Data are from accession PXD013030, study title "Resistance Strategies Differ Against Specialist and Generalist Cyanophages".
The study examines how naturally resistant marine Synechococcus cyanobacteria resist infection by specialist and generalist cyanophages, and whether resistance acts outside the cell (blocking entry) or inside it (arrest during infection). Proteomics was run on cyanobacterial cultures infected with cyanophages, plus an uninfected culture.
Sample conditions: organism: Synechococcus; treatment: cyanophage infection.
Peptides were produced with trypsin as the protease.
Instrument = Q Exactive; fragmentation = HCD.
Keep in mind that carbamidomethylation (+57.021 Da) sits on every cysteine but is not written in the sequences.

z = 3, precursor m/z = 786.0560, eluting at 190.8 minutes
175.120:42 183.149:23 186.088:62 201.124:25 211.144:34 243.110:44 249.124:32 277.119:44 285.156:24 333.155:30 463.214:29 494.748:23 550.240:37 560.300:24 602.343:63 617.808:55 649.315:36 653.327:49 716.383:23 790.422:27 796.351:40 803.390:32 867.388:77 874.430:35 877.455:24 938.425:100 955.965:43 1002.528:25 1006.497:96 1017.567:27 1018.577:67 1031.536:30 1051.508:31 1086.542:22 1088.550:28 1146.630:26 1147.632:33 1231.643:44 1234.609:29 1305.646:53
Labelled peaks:
463.21	y4+
649.32	y6+ +VS
796.35	y7+ +M(ox)
867.39	y8+ +A
938.43	y9+ +A
1051.51	y10+ +L
602.34	b5+
790.42	b7+ +ST
877.46	b8+ +S
1006.50	b9+ +E
560.30	b10++ +I
1234.61	b11+ +D
617.81	b11++
1305.65	b12+ +A
653.33	b12++
803.39	y8-CH4SO+
874.43	y9-CH4SO+
494.75	b9-H2O++
186.09	int. GQ
201.12	int. IS
333.16	int. GQF
Call: RGQFISTSEIDALAAM(ox)VSDSNK
Confidence: 0.99
Elemental formula: C98H162N28O37S; Calculated monoisotopic mass: 2355.1376 Da; Bond coverage: 12 of 21; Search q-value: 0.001; Measured neutral mass: 2355.146 Da; Peptide ends: one end was not made by the enzyme; Residues whose order the peaks leave open: R1-I5, S6-T7, V17-S18, D19-K22